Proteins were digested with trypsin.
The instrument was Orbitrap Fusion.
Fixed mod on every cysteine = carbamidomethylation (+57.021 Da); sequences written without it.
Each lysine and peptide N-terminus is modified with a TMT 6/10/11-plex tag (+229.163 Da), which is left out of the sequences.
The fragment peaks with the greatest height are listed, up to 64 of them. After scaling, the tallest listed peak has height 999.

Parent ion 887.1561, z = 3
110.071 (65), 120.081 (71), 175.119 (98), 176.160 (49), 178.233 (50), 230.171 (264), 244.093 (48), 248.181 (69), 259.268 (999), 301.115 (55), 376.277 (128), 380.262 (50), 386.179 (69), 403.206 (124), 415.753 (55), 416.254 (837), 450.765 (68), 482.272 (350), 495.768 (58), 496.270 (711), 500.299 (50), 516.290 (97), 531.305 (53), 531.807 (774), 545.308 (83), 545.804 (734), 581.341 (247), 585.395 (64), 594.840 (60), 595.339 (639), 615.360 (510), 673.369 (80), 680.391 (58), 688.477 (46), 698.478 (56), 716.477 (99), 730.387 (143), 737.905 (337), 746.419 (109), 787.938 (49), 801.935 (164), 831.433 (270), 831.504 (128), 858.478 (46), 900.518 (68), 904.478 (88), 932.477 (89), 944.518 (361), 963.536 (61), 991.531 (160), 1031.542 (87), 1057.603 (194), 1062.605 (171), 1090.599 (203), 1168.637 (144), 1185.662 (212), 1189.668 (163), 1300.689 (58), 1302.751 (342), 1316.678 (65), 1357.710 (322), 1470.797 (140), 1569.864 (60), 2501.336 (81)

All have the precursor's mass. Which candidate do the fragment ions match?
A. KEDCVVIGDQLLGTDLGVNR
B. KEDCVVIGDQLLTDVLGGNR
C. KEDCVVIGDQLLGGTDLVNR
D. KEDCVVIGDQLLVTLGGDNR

Option B, KEDCVVIGDQLLTDVLGGNR. Matched b and y fragment ions: 24 for A, 27 for B, 23 for C and 23 for D.

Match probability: 99%
Ion assignments: 175.119 (y1), 230.171 (tag ion), 244.093 (internal DQ), 301.115 (internal GDQ), 386.179 (y4-NH3), 403.206 (y4), 416.254 (b3 2+), 496.270 (b4 2+), 516.290 (y5), 545.804 (b5 2+), 595.339 (b6 2+), 615.360 (y6), 680.391 (b8 2+), 688.477 (a2), 716.477 (b2), 730.387 (y7), 737.905 (b9 2+), 801.935 (b10 2+), 831.433 (y8), 831.504 (b3), 858.478 (b11 2+), 944.518 (y9), 963.536 (a4), 991.531 (b4), 1057.603 (y10), 1062.605 (a5), 1090.599 (b5), 1168.637 (y11-NH3), 1185.662 (y11), 1189.668 (b6), 1300.689 (y12), 1302.751 (b7), 1357.710 (y13), 1470.797 (y14), 1569.864 (y15)